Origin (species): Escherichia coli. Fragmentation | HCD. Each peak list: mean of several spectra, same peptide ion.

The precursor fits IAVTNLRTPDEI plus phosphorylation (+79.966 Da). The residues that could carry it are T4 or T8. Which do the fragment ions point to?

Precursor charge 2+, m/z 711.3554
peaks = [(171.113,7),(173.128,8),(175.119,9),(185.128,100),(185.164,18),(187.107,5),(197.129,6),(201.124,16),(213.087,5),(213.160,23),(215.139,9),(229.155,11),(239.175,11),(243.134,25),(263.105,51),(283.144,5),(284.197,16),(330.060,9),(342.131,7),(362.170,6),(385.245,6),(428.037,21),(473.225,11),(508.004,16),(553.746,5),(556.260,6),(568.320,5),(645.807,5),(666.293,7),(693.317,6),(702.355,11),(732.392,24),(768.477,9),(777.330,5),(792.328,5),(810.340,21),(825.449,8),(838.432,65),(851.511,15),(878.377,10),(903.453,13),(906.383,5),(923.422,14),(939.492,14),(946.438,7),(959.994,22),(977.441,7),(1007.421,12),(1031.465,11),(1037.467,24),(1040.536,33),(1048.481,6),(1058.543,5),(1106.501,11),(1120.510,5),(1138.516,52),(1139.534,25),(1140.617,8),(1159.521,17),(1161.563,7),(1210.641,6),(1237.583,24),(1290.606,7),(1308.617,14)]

The peptide is IAVTNLRT[Phospho]PDEI; the site is T8. What is seen for y6 at 810.340, y7 at 923.422 and y8 at 1037.467 fits T8 and does not fit T4.

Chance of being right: 0.99
Explained peaks:
171.113 → AV internal
173.128 → VT-CO internal
185.128 → b2
201.124 → VT internal
213.087 → PD internal
243.134 → y2-H2O
284.197 → b3
342.131 → PDE internal
385.245 → b4
473.225 → y4
556.260 → y5-H3PO4
645.807 → b11++
702.355 → parent-H2O++
768.477 → b7
792.328 → y6-H2O
810.340 → y6
825.449 → y7-H3PO4
851.511 → b8-H3PO4
923.422 → y7
939.492 → y8-H3PO4
1037.467 → y8
1040.536 → y9-H3PO4
1120.510 → y9-H2O
1138.516 → y9
1139.534 → y9 isotope
1161.563 → b10
1210.641 → y11-H3PO4
1237.583 → y10
1290.606 → b11
1308.617 → y11